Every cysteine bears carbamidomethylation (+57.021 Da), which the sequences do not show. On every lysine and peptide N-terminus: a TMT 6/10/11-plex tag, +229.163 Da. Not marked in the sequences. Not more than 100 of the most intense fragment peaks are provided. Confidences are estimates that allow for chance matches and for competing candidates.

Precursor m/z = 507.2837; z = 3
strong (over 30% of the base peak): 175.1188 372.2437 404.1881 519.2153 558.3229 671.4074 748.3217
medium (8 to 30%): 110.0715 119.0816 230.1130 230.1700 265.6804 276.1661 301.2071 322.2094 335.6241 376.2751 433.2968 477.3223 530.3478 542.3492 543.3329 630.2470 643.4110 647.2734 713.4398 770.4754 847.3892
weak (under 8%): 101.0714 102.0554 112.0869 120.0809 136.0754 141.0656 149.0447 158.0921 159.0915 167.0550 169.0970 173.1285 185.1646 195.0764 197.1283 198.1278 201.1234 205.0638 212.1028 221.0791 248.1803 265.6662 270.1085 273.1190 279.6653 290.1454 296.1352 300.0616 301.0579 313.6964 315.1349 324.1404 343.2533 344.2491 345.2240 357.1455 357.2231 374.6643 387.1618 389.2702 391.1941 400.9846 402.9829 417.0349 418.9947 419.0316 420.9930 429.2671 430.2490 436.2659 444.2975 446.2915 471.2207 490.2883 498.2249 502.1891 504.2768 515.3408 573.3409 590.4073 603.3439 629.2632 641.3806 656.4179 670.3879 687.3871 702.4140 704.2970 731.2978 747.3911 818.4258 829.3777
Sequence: LM[Oxidation]AEGAVVIDTR
ID confidence: 90%
PTMs: oxidation on M2
Formula: C62[13C]4H115N16[15N]O21S
Theoretical neutral mass: 1518.8279 Da
Intensity explained: 12%
Cleavages seen: 9 of 11
What each peak is:
* 102.0554 = Imm-E
* 112.0869 = Imm-R-NH3
* 158.0921 = y1-NH3
* 175.1188 = y1
* 230.1700 = tag ion
* 276.1661 = y2
* 343.2533 = b1
* 391.1941 = y3
* 490.2883 = b2
* 504.2768 = y4
* 603.3439 = y5
* 702.4140 = y6
* 747.3911 = b5
* 818.4258 = b6
Another precursor seems to contribute: AAWLVTQDNDR [z=3] - y2 290.1454, b2 372.2437, y3 404.1881, y4 519.2153, b3 558.3229, y5 647.2734, b4 671.4074, y6 748.3217, b5 770.4754, y7 847.3892

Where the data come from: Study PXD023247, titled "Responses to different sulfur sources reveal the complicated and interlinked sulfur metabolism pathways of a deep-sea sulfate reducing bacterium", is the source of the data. Material from Oceanidesulfovibrio marinus was analysed. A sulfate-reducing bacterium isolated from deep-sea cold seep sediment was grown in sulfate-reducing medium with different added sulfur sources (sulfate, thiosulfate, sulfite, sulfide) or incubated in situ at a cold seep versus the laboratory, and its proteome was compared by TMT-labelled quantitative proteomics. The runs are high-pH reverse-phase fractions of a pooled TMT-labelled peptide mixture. Conditions of this sample: run type: fraction series; strain: CS1; material: cells. Proteins were proteolysed with trypsin. Acquisition details: instrument Q Exactive Plus, fragmentation HCD.